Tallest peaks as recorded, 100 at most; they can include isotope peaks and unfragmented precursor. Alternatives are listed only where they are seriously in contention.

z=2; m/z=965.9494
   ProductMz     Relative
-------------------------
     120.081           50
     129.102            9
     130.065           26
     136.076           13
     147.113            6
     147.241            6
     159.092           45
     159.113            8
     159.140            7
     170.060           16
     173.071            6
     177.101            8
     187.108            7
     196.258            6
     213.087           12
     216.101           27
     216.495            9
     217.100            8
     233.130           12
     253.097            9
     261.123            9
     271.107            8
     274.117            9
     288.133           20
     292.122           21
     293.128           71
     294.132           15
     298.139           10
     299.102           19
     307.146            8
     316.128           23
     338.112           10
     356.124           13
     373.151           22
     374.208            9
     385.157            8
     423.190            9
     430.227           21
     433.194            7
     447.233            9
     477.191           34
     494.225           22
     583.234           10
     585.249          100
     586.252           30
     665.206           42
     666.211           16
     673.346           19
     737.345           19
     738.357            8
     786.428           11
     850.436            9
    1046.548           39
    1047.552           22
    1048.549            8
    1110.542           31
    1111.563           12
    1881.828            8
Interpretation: WEGFSVDPYLSGVAM(+15.99)EK [99%]
Calculated mass: 1929.8819 Da
Explained intensity: 42%
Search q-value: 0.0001
Cleavage: one end was not made by the enzyme
Residues the ladder does not order: W1-E2, F4-D7, P8-Y9, S11-V13, M15-E16
Labelled peaks:
ion	m/z
F immonium	120.08
y1-H2O	129.10
Y immonium	136.08
y1	147.11
W immonium	159.09
a2	288.13
b2	316.13
b3	373.15
PYL internal	374.21
y3	423.19
y4-CH4SO	430.23
y4-NH3	477.19
y4	494.23
y7-CH4SO	673.35
y7	737.35
y8-CH4SO	786.43
y8	850.44
y10-CH4SO	1046.55
y10-CH4SO isotope	1047.55
y10-CH4SO 2nd isotope	1048.55
y10	1110.54

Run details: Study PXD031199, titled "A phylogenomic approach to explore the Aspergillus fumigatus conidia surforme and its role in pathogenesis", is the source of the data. Recorded for this sample: material: conidial surface peptides (trypsin shaving); medium: potato dextrose agar. The digest was prepared with trypsin. Instrument of acquisition: Q Exactive HF.